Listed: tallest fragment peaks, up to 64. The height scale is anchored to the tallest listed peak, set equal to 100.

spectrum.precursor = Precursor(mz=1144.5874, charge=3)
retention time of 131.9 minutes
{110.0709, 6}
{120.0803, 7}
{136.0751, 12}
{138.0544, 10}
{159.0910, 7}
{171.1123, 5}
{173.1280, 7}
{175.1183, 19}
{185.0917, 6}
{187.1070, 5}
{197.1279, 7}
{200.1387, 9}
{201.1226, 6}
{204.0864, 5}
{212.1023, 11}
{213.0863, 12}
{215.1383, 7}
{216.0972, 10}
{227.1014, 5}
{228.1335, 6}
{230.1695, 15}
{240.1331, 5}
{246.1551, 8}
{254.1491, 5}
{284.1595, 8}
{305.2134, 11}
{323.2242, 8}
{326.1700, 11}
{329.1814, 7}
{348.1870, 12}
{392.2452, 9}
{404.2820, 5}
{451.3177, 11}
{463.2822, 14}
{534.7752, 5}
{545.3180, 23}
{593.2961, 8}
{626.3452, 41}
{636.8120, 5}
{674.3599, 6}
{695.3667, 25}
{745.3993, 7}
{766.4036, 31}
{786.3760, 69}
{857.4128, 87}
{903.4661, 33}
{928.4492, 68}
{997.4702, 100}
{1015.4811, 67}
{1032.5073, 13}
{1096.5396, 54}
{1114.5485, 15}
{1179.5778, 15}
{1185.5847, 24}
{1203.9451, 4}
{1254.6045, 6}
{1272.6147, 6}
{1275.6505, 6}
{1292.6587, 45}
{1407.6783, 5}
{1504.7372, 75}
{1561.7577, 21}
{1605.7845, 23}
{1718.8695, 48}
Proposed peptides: {"(+304.21)-SAYC(+57.02)AASVASLTNIITPDLFEGTAEWIAR": "99%"}
Mods: a TMTpro tag on the N-terminus and carbamidomethylation on C4
Elemental formula: C147[13C]7H240N36[15N]2O48S
Matched intensity: 83%
Cleavages seen: 23 of 28
From protein: Protein farnesyltransferase subunit beta (Fntb, Q8K2I1)
Residues: 203-231
Protein's organism: Mus musculus
Precursor neutral mass: 3430.740 Da
Ion assignments:
{110.0709, 6} = ?
{120.0803, 7} = F immonium
{136.0751, 12} = Y immonium
{138.0544, 10} = ?
{159.0910, 7} = W immonium
{171.1123, 5} = int VA
{173.1280, 7} = int SL-CO
{175.1183, 19} = y(1)
{185.0917, 6} = int PD-CO
{187.1070, 5} = int SV
{197.1279, 7} = int LT-H2O
{200.1387, 9} = int NI-CO
{201.1226, 6} = int SL
{204.0864, 5} = ?
{212.1023, 11} = ?
{213.0863, 12} = int PD
{215.1383, 7} = int LT
{216.0972, 10} = int TN
{227.1014, 5} = ?
{228.1335, 6} = int NI
{230.1695, 15} = ?
{240.1331, 5} = ?
{246.1551, 8} = y(2)
{254.1491, 5} = ?
{284.1595, 8} = ?
{305.2134, 11} = whole tag
{323.2242, 8} = ?
{326.1700, 11} = int PDL
{329.1814, 7} = int LTN
{348.1870, 12} = ?
{392.2452, 9} = b(1)
{404.2820, 5} = ?
{451.3177, 11} = ?
{463.2822, 14} = b(2)
{534.7752, 5} = ?
{545.3180, 23} = y(4)
{593.2961, 8} = ?
{626.3452, 41} = b(3)
{636.8120, 5} = ?
{674.3599, 6} = y(5)
{695.3667, 25} = ?
{745.3993, 7} = y(6)
{766.4036, 31} = ?
{786.3760, 69} = b(4)
{857.4128, 87} = b(5)
{903.4661, 33} = y(8)
{928.4492, 68} = b(6)
{997.4702, 100} = b(7)-H2O
{1015.4811, 67} = b(7)
{1032.5073, 13} = y(9)
{1096.5396, 54} = b(8)-H2O
{1114.5485, 15} = b(8)
{1179.5778, 15} = y(10)
{1185.5847, 24} = b(9)
{1203.9451, 4} = ?
{1254.6045, 6} = b(10)-H2O
{1272.6147, 6} = b(10)
{1275.6505, 6} = ?
{1292.6587, 45} = y(11)
{1407.6783, 5} = y(12)
{1504.7372, 75} = y(13)
{1561.7577, 21} = ?
{1605.7845, 23} = y(14)
{1718.8695, 48} = y(15)

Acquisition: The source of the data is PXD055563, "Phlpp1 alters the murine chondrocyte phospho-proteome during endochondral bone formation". The origin of the sample is Mus musculus. The sample: material: chondrocytes; extract: total protein (unenriched); fraction: 11. The proteins underwent trypsin digestion. Mass spectrometer used: Orbitrap Fusion Lumos.